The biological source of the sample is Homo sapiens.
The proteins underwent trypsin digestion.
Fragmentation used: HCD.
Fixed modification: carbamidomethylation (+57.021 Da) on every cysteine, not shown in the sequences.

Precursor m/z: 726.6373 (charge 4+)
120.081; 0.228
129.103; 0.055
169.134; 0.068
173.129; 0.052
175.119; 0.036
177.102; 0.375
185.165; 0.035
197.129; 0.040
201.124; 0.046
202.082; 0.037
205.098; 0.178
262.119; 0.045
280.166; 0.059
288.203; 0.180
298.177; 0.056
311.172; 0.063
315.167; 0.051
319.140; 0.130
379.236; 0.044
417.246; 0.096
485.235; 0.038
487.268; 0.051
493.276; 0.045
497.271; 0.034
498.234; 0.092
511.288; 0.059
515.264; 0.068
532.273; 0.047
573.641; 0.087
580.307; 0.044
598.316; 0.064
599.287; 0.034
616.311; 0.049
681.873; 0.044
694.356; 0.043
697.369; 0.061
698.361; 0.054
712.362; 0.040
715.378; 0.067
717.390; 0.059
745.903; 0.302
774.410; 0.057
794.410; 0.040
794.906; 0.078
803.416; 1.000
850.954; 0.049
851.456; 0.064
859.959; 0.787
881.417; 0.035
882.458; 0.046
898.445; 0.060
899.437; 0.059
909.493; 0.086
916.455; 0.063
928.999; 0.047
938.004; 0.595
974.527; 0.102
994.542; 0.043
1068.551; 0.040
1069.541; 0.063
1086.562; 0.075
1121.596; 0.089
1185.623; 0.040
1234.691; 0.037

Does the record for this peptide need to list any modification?
Yes, the peptide has deamidation on N14.

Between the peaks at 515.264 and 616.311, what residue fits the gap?
Observed difference: 101.047. Matching residue: threonine (T). Residue mass: 101.048.

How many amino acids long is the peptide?
27 amino acid residues.

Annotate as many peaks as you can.
* 175.119 = y1 +R
* 288.203 = y2 +L
* 417.246 = y3 +E
* 532.273 = y4 +D
* 774.410 = y6 +NK
* 974.527 = y8 +SL
* 1121.596 = y9 +F
* 1234.691 = y10 +L
* 681.873 = y11(2+) +Q
* 717.390 = y12(2+) +A
* 745.903 = y13(2+) +G
* 803.416 = y14(2+) +N[Deamidated]
* 859.959 = y15(2+) +L
* 573.641 = y15(3+)
* 909.493 = y16(2+) +V
* 938.004 = y17(2+) +G
* 994.542 = y18(2+) +L
* 205.098 = b2 +GF
* 319.140 = b3 +N
* 515.264 = b5 +PV
* 616.311 = b6 +T
* 715.378 = b7 +V
* 916.455 = b9 +NS
* 1086.562 = b11 +LG
* 1185.623 = b12 +V
* 794.410 = y14-H2O(2+)
* 794.906 = y14-NH3(2+)
* 850.954 = y15-H2O(2+)
* 928.999 = y17-H2O(2+)
* 498.234 = b5-NH3
* 599.287 = b6-NH3
* 697.369 = b7-H2O
* 898.445 = b9-H2O
* 1068.551 = b11-H2O
* 1069.541 = b11-NH3
* 177.102 = a2
* 487.268 = a5
* 169.134 = internal-PV-CO
* 173.129 = internal-VT-CO
* 197.129 = internal-PV
* 201.124 = internal-VT
* 202.082 = internal-NS
* 262.119 = internal-FN
* 280.166 = internal-PVT-H2O
* 298.177 = internal-PVT
* 311.172 = internal-NPV
* 315.167 = internal-TVN
* 511.288 = internal-PVTVN
* 598.316 = internal-PVTVNS
* 120.081 = imm F
* 851.456 = y15-H2O(2+) M+1

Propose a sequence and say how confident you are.
* GFNPVTVNSLGVLN[Deamidated]GAQLFSLNKDELR | very strong, 99%

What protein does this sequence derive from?
Epidermal growth factor receptor kinase substrate 8 (EPS8, Q12929), residues 738 to 764.

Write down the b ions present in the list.
b2, b3, b5, b6, b7, b9, b11 and b12.

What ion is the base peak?
m/z 803.416 is assigned as y14(2+), that is, the last 14 residues (NGAQLFSLNKDELR), charge 2+.